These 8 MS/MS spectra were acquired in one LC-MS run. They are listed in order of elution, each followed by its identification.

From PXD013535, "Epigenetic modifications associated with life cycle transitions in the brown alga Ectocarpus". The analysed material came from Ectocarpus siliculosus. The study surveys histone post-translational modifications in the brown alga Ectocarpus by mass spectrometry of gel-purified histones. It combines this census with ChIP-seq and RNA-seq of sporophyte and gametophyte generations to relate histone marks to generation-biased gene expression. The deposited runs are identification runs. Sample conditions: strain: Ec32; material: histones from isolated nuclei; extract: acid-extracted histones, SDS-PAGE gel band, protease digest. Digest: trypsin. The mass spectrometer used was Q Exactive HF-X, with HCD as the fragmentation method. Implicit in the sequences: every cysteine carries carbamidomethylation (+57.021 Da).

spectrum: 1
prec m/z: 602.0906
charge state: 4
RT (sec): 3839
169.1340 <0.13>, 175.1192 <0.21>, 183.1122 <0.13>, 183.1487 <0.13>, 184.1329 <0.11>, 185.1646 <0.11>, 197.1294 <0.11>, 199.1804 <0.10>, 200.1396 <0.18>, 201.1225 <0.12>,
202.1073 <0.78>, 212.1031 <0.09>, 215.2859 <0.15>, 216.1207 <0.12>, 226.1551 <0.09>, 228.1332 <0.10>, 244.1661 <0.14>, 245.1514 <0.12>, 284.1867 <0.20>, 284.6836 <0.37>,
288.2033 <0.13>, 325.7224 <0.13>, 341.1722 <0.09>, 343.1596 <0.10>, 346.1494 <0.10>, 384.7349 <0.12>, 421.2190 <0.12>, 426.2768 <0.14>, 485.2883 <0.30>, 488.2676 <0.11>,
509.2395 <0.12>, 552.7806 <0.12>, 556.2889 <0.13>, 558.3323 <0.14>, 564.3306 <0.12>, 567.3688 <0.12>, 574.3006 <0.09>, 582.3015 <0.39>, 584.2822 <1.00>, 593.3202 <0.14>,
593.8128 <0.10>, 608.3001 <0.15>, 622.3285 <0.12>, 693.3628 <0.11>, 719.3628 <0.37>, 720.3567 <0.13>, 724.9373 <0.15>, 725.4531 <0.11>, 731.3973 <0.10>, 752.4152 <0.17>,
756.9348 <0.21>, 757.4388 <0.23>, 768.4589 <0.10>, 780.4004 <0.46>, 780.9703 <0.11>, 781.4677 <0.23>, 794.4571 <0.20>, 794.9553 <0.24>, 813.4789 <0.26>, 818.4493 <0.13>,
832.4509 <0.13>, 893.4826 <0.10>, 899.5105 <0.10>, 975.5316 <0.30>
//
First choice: RYTYPVLTQLRPVPLVQM[+15.9949]SK
Posterior probability: 90%
Next best: nothing close
Formula: C110H181N29O29S
Organism: Ectocarpus siliculosus
Measured neutral mass: 2404.333 Da
Fragment ions: 584.2822 -> b4; 202.1073 -> b3-H2O(2+); 780.4004 -> b6; 813.4789 -> y14(2+); 794.9553 -> b13(2+) iso1; 757.4388 -> y13(2+) iso1; 756.9348 -> y13(2+); 794.4571 -> b13(2+); 724.9373 -> y13-CH4SO(2+); 608.3001 -> y5; 818.4493 -> y7; 556.2889 -> a4; 509.2395 -> y4; 421.2190 -> b3; 893.4826 -> b7; 899.5105 -> b15(2+); 341.1722 -> b5(2+)

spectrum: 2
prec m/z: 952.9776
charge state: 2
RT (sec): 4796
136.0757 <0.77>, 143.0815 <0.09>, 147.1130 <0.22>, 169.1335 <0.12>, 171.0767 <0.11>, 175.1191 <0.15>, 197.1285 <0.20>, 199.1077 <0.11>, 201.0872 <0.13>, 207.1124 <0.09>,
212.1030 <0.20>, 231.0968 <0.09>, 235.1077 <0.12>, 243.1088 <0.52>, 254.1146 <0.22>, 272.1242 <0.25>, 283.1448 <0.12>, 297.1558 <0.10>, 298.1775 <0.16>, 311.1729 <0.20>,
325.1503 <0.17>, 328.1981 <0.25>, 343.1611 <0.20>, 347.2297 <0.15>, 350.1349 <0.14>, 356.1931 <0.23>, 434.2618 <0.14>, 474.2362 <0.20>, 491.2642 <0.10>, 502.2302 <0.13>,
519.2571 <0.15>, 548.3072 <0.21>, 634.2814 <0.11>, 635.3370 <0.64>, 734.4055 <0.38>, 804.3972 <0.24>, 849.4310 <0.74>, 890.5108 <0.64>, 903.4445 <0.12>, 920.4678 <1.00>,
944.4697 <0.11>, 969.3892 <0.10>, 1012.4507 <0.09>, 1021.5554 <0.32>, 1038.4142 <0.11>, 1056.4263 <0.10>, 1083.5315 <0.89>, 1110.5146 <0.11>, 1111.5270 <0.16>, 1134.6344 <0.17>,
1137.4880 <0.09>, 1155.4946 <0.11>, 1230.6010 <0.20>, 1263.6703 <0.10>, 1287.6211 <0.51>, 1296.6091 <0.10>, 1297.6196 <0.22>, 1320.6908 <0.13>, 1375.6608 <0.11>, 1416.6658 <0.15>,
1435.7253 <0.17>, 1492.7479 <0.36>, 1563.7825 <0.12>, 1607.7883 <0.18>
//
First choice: EAAAAGNGEIMPATSLFVR
Posterior probability: 99%
Next best: nothing close
Formula: C82H133N23O27S
Organism: Ectocarpus siliculosus
Measured neutral mass: 1903.941 Da
Fragment ions: 890.5108 -> y8; 1021.5554 -> y9; 272.1242 -> b3; 254.1146 -> b3-H2O; 343.1611 -> b4; 1134.6344 -> y10; 325.1503 -> b4-H2O; 175.1191 -> y1; 1320.6908 -> y12; 201.0872 -> b2; 944.4697 -> prec-NH3(2+); 1263.6703 -> y11

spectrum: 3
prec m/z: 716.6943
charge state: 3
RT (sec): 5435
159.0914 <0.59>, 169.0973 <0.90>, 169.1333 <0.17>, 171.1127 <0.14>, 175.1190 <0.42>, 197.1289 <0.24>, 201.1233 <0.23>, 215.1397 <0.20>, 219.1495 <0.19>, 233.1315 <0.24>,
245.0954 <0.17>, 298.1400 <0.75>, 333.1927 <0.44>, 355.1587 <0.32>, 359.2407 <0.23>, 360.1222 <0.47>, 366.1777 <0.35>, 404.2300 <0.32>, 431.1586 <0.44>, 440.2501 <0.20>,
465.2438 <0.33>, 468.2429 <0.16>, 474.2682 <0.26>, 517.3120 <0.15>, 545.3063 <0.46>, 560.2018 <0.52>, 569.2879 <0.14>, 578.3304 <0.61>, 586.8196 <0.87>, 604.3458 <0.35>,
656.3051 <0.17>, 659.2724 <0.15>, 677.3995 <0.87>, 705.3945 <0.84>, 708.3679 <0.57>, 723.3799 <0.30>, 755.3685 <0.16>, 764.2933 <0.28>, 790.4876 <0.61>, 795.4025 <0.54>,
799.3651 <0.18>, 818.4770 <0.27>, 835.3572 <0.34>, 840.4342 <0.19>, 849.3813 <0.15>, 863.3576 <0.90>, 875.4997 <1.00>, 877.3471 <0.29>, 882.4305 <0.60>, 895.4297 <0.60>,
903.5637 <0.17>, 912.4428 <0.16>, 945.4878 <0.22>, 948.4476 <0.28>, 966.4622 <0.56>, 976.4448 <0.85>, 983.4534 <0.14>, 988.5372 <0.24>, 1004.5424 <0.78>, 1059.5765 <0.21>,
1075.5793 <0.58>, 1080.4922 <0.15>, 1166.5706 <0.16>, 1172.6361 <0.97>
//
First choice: VPM[+15.9949]DAEGFLPAEGITSLAWK
Posterior probability: 99%
Next best: nothing close
Formula: C98H150N22O30S
Organism: Ectocarpus siliculosus
Measured neutral mass: 2147.061 Da
Fragment ions: 875.4997 -> y8; 1172.6361 -> y11; 863.3576 -> b8; 586.8196 -> y11(2+); 976.4448 -> b9; 705.3945 -> y6; 1004.5424 -> y9; 298.1400 -> int. PAE; 159.0914 -> imm(W); 1075.5793 -> y10; 560.2018 -> int. PM[+15.9949]DAE; 360.1222 -> int. PM[+15.9949]D; 431.1586 -> int. PM[+15.9949]DA; 333.1927 -> y2; 604.3458 -> y5; 404.2300 -> y3; 355.1587 -> int. PAEG; 948.4476 -> a9; 818.4770 -> y7; 197.1289 -> b2; 799.3651 -> b8-CH4SO; 169.1333 -> a2; 468.2429 -> int. PAEGI; 912.4428 -> b9-CH4SO; 517.3120 -> y4; 659.2724 -> b6
Probable co-eluting peptide: VDWPSAVVEGGSSGSGLLTVAGDGSYQLR (4+, m/z 716.86): 175.1190 -> y1; 656.3051 -> b6; 723.3799 -> y6; 755.3685 -> b7; 895.4297 -> y8; 966.4622 -> y9

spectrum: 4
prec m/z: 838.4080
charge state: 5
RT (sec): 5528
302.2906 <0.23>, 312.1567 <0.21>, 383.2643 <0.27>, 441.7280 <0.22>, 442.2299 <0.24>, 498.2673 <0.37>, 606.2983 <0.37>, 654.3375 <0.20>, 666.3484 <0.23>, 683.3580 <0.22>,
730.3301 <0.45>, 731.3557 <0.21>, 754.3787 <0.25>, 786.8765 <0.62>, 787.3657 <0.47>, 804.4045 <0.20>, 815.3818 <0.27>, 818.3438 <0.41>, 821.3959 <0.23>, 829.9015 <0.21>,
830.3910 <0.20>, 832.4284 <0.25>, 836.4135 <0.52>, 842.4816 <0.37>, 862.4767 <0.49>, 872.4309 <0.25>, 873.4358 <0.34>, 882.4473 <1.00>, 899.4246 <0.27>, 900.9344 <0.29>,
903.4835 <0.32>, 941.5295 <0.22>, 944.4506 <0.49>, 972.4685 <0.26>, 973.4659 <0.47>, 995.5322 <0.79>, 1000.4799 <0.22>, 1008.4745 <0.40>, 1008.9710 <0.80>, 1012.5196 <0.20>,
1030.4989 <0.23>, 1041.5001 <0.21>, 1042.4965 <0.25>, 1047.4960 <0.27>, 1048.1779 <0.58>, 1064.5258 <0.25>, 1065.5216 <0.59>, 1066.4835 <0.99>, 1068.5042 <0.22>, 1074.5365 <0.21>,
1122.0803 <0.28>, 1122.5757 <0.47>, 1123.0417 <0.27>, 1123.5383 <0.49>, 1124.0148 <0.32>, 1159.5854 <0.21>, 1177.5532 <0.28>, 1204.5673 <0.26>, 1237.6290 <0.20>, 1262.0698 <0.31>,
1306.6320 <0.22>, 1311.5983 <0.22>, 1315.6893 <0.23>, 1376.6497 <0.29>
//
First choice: IGHFVEAQILESIEVDYIDESEVLTM[+15.9949]ADEDNHINKR
Posterior probability: 90%
Next best: nothing close
Formula: C181H283N47O65S
Organism: Ectocarpus siliculosus
Measured neutral mass: 4187.004 Da
Fragment ions: 882.4473 -> b8; 1066.4835 -> y18(2+); 1008.9710 -> y17(2+); 995.5322 -> b9; 786.8765 -> y13(2+); 836.4135 -> y14(2+); 944.4506 -> y16(2+); 1123.5383 -> y19(2+) iso1; 730.3301 -> y12(2+); 1008.4745 -> y8-NH3; 606.2983 -> y10(2+); 498.2673 -> b9(2+); 1262.0698 -> y21(2+); 900.9344 -> y15(2+); 1123.0417 -> y19(2+); 1204.5673 -> y20(2+); 754.3787 -> b7; 442.2299 -> int. EAQI; 1311.5983 -> y22(2+); 683.3580 -> b6; 441.7280 -> b8(2+); 654.3375 -> b12-NH3(2+)

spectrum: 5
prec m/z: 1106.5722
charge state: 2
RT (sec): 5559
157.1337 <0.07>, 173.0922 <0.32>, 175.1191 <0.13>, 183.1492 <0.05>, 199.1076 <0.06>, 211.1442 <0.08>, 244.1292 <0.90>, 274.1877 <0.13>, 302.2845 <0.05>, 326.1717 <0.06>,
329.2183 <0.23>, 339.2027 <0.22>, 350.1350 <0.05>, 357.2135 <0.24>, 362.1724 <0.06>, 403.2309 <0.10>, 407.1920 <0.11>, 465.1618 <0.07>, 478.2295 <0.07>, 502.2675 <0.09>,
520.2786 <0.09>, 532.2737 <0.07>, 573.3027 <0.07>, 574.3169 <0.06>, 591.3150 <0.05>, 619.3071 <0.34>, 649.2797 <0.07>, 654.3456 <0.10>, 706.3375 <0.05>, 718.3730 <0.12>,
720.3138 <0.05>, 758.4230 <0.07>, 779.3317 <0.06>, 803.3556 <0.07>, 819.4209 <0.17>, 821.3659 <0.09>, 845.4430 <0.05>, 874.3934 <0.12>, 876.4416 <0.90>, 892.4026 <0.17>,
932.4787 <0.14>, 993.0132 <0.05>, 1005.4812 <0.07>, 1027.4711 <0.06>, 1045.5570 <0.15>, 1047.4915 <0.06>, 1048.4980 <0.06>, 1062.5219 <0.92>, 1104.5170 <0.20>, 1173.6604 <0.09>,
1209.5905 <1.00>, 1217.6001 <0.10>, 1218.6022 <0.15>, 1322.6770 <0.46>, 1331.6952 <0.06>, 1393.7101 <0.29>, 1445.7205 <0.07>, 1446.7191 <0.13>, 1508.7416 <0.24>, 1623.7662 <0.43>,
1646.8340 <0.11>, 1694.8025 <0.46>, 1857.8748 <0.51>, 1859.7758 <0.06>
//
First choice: DLPLQSIDIIGGEESAGLDAAK
Posterior probability: 90%
Next best: nothing close
Formula: C95H158N24O36
Organism: Ectocarpus siliculosus
Measured neutral mass: 2211.130 Da
Fragment ions: 1104.5170 -> y12; 1218.6022 -> y13 iso1; 654.3456 -> b6; 1217.6001 -> y13; 1445.7205 -> y15; 574.3169 -> y6; 1048.4980 -> y11 iso1; 326.1717 -> b3; 1047.4915 -> y11
Probable co-eluting peptide: TAAIYADDALFWGTVSEEVR (2+, m/z 1107.54): 173.0922 -> b2; 175.1191 -> y1; 244.1292 -> b3; 274.1877 -> y2; 357.2135 -> b4; 403.2309 -> y3; 520.2786 -> b5; 532.2737 -> y4; 591.3150 -> b6; 619.3071 -> y5; 706.3375 -> b7; 718.3730 -> y6; 819.4209 -> y7; 821.3659 -> b8; 876.4416 -> y8; 892.4026 -> b9; 1062.5219 -> y9; 1209.5905 -> y10; 1322.6770 -> y11; 1393.7101 -> y12; 1508.7416 -> y13; 1623.7662 -> y14; 1694.8025 -> y15; 1857.8748 -> y16

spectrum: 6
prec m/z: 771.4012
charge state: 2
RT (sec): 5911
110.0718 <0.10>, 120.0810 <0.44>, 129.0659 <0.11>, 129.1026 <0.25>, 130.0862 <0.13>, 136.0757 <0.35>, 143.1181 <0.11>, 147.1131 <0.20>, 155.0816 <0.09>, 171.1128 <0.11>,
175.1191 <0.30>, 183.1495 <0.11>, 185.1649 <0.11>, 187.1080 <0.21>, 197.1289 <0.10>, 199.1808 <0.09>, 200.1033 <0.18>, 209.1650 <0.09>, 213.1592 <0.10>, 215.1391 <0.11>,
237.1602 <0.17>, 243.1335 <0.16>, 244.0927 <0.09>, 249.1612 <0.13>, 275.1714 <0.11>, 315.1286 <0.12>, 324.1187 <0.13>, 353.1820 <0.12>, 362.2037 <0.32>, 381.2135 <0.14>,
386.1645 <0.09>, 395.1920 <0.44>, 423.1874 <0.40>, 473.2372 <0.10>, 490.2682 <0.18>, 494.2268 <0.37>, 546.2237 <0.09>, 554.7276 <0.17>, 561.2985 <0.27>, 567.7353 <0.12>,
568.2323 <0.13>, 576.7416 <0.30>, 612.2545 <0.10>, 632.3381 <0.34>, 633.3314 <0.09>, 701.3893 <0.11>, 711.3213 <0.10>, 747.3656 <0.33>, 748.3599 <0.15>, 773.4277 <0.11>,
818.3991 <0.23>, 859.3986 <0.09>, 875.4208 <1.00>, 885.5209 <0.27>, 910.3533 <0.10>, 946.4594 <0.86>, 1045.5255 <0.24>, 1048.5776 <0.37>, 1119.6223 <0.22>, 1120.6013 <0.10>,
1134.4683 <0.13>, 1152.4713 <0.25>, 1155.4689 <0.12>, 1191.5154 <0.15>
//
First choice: [-17.0265]-QPDVAYLANVVVDR
Posterior probability: 90%
Next best: nothing close
Formula: C69H108N18O22
Organism: Ectocarpus siliculosus
Measured neutral mass: 1540.788 Da
Fragment ions: 395.1920 -> a4; 423.1874 -> b4; 494.2268 -> b5; 1048.5776 -> y9; 136.0757 -> imm(Y); 175.1191 -> y1; 885.5209 -> y8; 1119.6223 -> y10; 324.1187 -> b3; 701.3893 -> y6

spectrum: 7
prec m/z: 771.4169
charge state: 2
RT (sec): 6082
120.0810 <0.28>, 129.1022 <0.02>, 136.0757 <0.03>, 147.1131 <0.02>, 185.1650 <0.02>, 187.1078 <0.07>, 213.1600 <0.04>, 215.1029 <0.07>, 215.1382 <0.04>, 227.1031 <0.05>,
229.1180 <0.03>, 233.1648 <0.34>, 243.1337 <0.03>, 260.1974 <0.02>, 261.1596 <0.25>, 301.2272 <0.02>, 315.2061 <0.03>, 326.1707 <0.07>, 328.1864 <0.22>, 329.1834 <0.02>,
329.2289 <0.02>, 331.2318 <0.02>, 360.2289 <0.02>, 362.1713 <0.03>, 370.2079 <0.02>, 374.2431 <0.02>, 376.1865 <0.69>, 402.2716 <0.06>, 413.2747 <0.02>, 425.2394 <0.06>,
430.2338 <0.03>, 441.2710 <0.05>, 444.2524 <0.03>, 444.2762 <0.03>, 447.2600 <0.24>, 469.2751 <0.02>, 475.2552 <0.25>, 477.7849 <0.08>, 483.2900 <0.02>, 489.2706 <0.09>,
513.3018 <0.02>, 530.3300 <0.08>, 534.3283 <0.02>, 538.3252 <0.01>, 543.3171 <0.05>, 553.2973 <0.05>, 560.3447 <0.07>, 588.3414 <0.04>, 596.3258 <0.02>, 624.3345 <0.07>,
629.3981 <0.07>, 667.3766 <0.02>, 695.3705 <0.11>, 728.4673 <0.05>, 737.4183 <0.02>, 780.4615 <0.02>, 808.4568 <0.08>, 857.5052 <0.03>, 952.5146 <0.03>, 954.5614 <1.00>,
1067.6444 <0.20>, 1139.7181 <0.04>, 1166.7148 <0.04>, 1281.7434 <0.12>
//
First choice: LESFIFDVFPLSK
Posterior probability: 90%
Next best: nothing close
Formula: C76H112N14O20
Organism: Ectocarpus siliculosus
Measured neutral mass: 1540.819 Da
Fragment ions: 120.0810 -> imm(F); 215.1382 -> a2; 243.1337 -> b2; 444.2762 -> y4; 952.5146 -> y8; 147.1131 -> y1; 129.1022 -> y1-H2O
Probable co-eluting peptide: FLDVLPEVVQAALK (2+, m/z 771.45): 260.1974 -> y2; 261.1596 -> b2; 331.2318 -> y3; 376.1865 -> b3; 402.2716 -> y4; 475.2552 -> b4; 530.3300 -> y5; 588.3414 -> b5; 629.3981 -> y6; 728.4673 -> y7; 857.5052 -> y8; 954.5614 -> y9; 1067.6444 -> y10; 1166.7148 -> y11; 1281.7434 -> y12

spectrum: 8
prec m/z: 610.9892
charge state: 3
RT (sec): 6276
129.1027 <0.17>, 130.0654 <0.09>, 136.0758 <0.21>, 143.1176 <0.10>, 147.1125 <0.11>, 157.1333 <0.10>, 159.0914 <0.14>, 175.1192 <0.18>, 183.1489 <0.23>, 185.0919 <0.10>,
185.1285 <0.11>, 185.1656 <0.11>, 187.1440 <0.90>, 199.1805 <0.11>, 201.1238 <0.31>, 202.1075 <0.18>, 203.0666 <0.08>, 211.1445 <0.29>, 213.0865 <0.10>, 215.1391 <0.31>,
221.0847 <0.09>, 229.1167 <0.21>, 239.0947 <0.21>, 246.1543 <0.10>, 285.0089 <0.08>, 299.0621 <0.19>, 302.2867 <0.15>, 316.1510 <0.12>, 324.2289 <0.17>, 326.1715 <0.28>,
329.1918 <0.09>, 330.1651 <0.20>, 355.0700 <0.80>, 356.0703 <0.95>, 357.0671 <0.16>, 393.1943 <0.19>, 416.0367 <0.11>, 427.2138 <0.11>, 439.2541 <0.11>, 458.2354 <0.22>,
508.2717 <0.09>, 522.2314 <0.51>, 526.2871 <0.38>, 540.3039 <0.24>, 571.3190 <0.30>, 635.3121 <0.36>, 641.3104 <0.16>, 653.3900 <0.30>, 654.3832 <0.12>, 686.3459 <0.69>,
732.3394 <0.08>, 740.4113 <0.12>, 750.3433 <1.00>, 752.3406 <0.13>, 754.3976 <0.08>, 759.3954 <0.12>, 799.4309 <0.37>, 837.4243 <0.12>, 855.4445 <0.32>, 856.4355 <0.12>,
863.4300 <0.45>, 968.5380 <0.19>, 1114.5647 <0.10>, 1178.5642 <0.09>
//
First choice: TLDPLLSDILDLEM[+15.9949]AR
Posterior probability: 99%
Next best: nothing close
Formula: C79H135N19O28S
Organism: Ectocarpus siliculosus
Measured neutral mass: 1829.946 Da
Fragment ions: 750.3433 -> y6; 187.1440 -> a2; 686.3459 -> y6-CH4SO; 522.2314 -> y4; 863.4300 -> y7; 526.2871 -> int. PLLSD; 799.4309 -> y7-CH4SO; 635.3121 -> y5; 855.4445 -> b8; 215.1391 -> b2; 653.3900 -> b6; 571.3190 -> y5-CH4SO; 326.1715 -> int. LDP; 540.3039 -> b5; 458.2354 -> y4-CH4SO; 330.1651 -> b3; 393.1943 -> y3; 968.5380 -> b9; 175.1192 -> y1; 324.2289 -> int. PLL; 856.4355 -> y15-H2O(2+); 740.4113 -> b7; 316.1510 -> int. LSD; 837.4243 -> b8-H2O; 427.2138 -> b4; 439.2541 -> int. LDPL; 246.1543 -> y2; 1114.5647 -> y10-CH4SO; 1178.5642 -> y10; 329.1918 -> y3-CH4SO; 732.3394 -> y6-H2O